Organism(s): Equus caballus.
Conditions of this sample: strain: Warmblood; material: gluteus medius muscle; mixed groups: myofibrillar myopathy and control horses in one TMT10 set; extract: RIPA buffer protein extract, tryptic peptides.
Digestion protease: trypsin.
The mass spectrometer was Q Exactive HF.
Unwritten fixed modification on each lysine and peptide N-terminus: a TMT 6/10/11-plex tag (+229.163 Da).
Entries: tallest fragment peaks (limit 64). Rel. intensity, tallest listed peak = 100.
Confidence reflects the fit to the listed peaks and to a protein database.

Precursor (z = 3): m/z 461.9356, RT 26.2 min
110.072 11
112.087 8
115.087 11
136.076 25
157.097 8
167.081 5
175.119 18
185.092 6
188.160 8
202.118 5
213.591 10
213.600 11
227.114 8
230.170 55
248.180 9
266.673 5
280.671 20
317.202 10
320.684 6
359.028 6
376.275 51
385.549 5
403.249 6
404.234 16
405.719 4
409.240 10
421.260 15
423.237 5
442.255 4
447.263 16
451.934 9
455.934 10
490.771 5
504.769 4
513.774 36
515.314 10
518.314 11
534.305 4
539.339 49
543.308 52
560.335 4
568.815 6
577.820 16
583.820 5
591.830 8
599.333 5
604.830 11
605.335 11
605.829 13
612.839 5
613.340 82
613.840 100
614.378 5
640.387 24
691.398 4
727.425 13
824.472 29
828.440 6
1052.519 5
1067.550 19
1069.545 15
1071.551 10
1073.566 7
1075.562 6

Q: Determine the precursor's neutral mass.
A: Mass (neutral) 1382.785 Da, computed as (m/z − 1.00728) × 3.

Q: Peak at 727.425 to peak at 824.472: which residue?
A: Peak-to-peak difference 97.047; matches proline (P), residue mass 97.053.

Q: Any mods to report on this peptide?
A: No, none to report.

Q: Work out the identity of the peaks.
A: 376.28 is y1 +K | 539.34 is y2 +Y | 640.39 is y3 +T | 727.43 is y4 +S | 824.47 is y5 +P | 534.31 is y7²⁺ +SR | 317.20 is b1 +S | 404.23 is b2 +S | 560.34 is b3 +R | 280.67 is b3²⁺ | 423.24 is b6²⁺ +PST | 504.77 is b7²⁺ +Y | 543.31 is b3-NH3 | 320.68 is b4-NH3²⁺ | 828.44 is b6-NH3 | 455.93 is prec-H2O³⁺ | 112.09 is R-NH3 immonium | 136.08 is Y immonium | 230.17 is intact tag

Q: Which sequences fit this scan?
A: SSRPSTYK 99%

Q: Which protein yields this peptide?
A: Plasminogen (PLG, P80010), residues 155 to 162.

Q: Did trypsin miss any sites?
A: Zero.